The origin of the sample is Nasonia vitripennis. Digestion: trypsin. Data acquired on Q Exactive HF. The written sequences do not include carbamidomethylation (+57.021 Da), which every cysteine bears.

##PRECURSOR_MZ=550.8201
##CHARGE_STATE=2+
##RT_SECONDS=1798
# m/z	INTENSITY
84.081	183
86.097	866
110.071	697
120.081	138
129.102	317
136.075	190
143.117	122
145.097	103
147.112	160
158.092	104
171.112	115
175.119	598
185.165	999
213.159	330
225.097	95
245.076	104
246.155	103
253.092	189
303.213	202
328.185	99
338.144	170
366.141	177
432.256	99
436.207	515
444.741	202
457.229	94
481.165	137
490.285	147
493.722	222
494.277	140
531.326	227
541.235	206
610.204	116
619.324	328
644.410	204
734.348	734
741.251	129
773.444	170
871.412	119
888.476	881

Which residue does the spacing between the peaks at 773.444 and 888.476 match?
The step is 115.032; aspartate (D) has residue mass 115.027 and matches it.

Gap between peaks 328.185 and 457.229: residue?
Gap of 129.044 observed, consistent with residue mass 129.043 for glutamate (E).

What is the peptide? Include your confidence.
LVDEIVEKR [99%]

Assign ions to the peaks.
* 84.081 = imm. K-NH3
* 86.097 = imm. L/I
* 158.092 = y1-NH3
* 175.119 = y1
* 185.165 = a2
* 213.159 = b2
* 245.076 = int. DE
* 303.213 = y2
* 328.185 = b3
* 432.256 = y3
* 444.741 = y7(2+)
* 457.229 = b4
* 494.277 = y8(2+)
* 531.326 = y4
* 644.410 = y5
* 773.444 = y6
* 888.476 = y7

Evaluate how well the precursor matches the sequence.
Compared with the calculated m/z (550.8191), the error amounts to +1.7 ppm.

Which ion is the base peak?
The peak at m/z 185.165 belongs to a2, i.e. the first 2 residues (LV), charge 1+, minus CO.

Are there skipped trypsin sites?
missed=1; after K8.

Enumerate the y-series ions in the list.
y1, y2, y3, y4, y5, y6, y7 and y8.